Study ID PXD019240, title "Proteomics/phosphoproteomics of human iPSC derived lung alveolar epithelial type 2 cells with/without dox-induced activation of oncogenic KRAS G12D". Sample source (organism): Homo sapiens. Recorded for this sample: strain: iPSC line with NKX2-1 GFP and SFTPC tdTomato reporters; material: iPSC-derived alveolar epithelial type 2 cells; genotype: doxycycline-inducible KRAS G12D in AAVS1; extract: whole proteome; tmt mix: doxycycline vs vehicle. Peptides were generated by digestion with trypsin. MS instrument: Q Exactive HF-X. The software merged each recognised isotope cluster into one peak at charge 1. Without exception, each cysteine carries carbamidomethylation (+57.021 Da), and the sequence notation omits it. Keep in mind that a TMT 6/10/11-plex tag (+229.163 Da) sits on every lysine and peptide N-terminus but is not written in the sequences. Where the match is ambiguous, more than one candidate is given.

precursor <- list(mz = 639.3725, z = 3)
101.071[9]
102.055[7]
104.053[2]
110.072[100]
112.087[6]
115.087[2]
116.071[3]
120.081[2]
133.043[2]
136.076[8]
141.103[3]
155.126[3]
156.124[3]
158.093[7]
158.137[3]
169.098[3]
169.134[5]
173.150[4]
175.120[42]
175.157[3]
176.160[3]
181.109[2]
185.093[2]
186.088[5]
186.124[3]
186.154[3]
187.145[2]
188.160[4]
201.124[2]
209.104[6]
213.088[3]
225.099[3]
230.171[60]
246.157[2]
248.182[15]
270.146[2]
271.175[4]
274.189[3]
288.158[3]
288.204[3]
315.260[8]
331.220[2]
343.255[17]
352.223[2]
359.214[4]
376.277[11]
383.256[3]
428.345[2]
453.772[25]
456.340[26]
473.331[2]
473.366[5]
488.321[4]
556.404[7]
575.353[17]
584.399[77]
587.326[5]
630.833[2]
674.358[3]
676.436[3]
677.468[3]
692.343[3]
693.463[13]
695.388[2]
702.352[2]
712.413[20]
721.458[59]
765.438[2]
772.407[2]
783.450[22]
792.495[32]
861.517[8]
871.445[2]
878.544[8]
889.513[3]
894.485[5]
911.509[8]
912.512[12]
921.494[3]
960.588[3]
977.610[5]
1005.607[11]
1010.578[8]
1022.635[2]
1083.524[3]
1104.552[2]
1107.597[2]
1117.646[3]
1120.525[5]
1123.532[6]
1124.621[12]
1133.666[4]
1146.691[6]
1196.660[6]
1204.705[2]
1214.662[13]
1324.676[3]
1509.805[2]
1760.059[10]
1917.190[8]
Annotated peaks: 101.071: Imm-Q | 110.072: Imm-H | 112.087: Imm-R-NH3 | 158.093: y(1)-NH3 | 175.120: y(1) | 181.109: internal-HA-CO | 186.088: internal-AN | 201.124: internal-SL | 209.104: internal-HA | 225.099: internal-HS | 230.171: whole tag | 270.146: internal-SSL-H2O | 271.175: y(2)-NH3 | 288.158: internal-SSL | 288.204: y(2) | 315.260: a(1) | 343.255: b(1) | 352.223: b(4)-H2O^2+ | 428.345: a(2) | 453.772: b(6)^2+ | 456.340: b(2) | 488.321: y(4) | 556.404: a(3) | 575.353: y(5) | 584.399: b(3) | 693.463: a(4) | 695.388: y(6)-NH3 | 712.413: y(6) | 721.458: b(4) | 765.438: y(7)-H2O | 783.450: y(7) | 792.495: b(5) | 889.513: b(6)-NH3 | 894.485: y(8)-NH3 | 911.509: y(8) | 977.610: a(7) | 1005.607: b(7) | 1010.578: y(9) | 1107.597: y(10)-NH3 | 1124.621: y(10) | 1133.666: b(8) | 1204.705: b(9)
Peptide call: LIQHANVQAHSSLIR
Estimated confidence: very high, 99%
Also possible: none in contention
Calculated mass: 1915.0955 Da
Precursor error: +0.1 ppm
Share of listed intensity explained: 72%
Bond coverage: 13 of 14
Protein: Syntaxin-binding protein 2 (STXBP2, Q15833)
Residues: 425-439
Neutral mass: 1915.096 Da
Order taken from the database: S12-L13